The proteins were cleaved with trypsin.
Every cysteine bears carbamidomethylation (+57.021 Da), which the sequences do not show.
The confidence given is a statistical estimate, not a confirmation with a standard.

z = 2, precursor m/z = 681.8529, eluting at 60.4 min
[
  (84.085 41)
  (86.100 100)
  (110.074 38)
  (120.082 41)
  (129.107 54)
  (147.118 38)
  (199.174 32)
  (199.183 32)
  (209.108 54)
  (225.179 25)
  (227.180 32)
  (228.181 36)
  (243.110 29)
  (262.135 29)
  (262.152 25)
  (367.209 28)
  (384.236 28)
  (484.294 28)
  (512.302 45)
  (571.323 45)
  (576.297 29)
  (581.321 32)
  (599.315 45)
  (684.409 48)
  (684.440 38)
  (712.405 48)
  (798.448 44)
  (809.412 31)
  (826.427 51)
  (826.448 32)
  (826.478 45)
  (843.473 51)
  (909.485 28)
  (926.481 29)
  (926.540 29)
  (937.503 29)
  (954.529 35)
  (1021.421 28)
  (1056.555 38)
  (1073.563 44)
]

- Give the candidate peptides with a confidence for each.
  RLNQSLNQFDK (99%)

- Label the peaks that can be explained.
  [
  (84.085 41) [?]
  (86.100 100) [?]
  (110.074 38) [?]
  (120.082 41) [immonium F]
  (129.107 54) [?]
  (147.118 38) [?]
  (199.174 32) [?]
  (199.183 32) [?]
  (209.108 54) [?]
  (225.179 25) [?]
  (227.180 32) [?]
  (228.181 36) [?]
  (243.110 29) [?]
  (262.135 29) [y_2]
  (262.152 25) [?]
  (367.209 28) [b_3-17]
  (384.236 28) [b_3]
  (484.294 28) [a_4]
  (512.302 45) [b_4]
  (571.323 45) [a_5]
  (576.297 29) [?]
  (581.321 32) [b_5-18]
  (599.315 45) [b_5]
  (684.409 48) [a_6]
  (684.440 38) [?]
  (712.405 48) [b_6]
  (798.448 44) [a_7]
  (809.412 31) [b_7-17]
  (826.427 51) [?]
  (826.448 32) [b_7]
  (826.478 45) [?]
  (843.473 51) [?]
  (909.485 28) [?]
  (926.481 29) [?]
  (926.540 29) [?]
  (937.503 29) [b_8-17]
  (954.529 35) [b_8]
  (1021.421 28) [?]
  (1056.555 38) [?]
  (1073.563 44) [?]
]

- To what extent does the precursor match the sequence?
  By calculation the m/z is 681.8599, which means an error of -10.2 ppm.

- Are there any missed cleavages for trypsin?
  No cut occurred after R1, so the count is 1.